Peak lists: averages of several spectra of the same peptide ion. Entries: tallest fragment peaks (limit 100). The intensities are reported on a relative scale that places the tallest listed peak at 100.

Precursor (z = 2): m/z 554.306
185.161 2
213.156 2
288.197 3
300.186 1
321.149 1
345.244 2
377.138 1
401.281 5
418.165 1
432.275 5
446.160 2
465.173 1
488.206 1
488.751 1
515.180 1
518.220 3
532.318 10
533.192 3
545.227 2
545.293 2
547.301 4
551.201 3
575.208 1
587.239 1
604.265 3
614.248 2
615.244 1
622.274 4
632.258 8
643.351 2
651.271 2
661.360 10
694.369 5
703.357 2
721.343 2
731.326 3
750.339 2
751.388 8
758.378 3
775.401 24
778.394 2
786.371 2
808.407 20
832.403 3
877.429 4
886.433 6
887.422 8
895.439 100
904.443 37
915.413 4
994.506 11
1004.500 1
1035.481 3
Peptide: LVSGGFDSVVK
Match probability: 99%
Molecular formula: C50H82N12O16
Monoisotopic mass: 1106.5972 Da
Bond coverage: 8 of 10
Order taken from the database: V9-K11
Assignments:
- a(2), 185.161
- b(2), 213.156
- b(3), 300.186
- y(3), 345.244
- internal GGFD, 377.138
- y(4), 432.275
- y(10)-18^2, 488.751
- p-18^2, 545.293
- y(5), 547.301
- y(6), 694.369
- y(7), 751.388
- y(8), 808.407
- y(9)-18, 877.429
- y(9), 895.439
- y(10), 994.506

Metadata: Taxon: Zea mays. Spectra were acquired by CID fragmentation.